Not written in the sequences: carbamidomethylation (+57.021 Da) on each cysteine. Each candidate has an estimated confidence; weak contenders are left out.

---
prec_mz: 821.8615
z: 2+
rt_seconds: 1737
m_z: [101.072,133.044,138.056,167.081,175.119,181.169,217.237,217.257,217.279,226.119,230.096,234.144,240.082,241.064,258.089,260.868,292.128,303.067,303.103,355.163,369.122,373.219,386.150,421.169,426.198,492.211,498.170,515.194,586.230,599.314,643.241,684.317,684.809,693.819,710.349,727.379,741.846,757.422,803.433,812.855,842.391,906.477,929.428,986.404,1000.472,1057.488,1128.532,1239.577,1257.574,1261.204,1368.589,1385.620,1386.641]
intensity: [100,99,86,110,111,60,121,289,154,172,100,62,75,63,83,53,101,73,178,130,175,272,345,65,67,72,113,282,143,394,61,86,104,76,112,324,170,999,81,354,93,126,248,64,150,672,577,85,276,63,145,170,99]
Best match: CPQEAGASDQPEPTR
Match confidence: 0.99
Modified residues: only the fixed ones; Theoretical neutral mass: 1641.7053 Da; Precursor mass error: +1.9 ppm; Share of listed intensity explained: 68%; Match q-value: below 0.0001; Protein: A-kinase anchor protein 5 (AKAP5, P24588); Residues: 62-76; Measured neutral mass: 1641.708 Da; Order not fixed by the main ion series: P11-E12, P13-T14
Assignments: 101.072 is imm Q, 133.044 is a1, 175.119 is y1, 226.119 is internal-PQ, 230.096 is a2, 240.082 is b2-H2O, 258.089 is b2, 355.163 is internal-PQE, 369.122 is b3-NH3, 373.219 is y3, 386.150 is b3, 426.198 is internal-PQEA, 498.170 is b4-NH3, 515.194 is b4, 586.230 is b5, 599.314 is y5, 643.241 is b6, 684.317 is y13-H2O++, 684.809 is y13-NH3++, 710.349 is y6-NH3, 727.379 is y6, 741.846 is y14++, 812.855 is prec-H2O++, 842.391 is y7, 929.428 is y8, 1000.472 is y9, 1057.488 is y10, 1128.532 is y11, 1239.577 is y12-H2O, 1257.574 is y12, 1368.589 is y13-NH3, 1385.620 is y13

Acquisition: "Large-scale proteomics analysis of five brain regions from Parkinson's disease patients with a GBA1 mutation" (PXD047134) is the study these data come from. Organism: Homo sapiens. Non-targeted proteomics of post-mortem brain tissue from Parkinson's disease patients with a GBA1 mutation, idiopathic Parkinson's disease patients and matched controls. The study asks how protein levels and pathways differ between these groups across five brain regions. Enzymatic digestion was performed using trypsin. Which instrument and fragmentation? Q Exactive HF and HCD.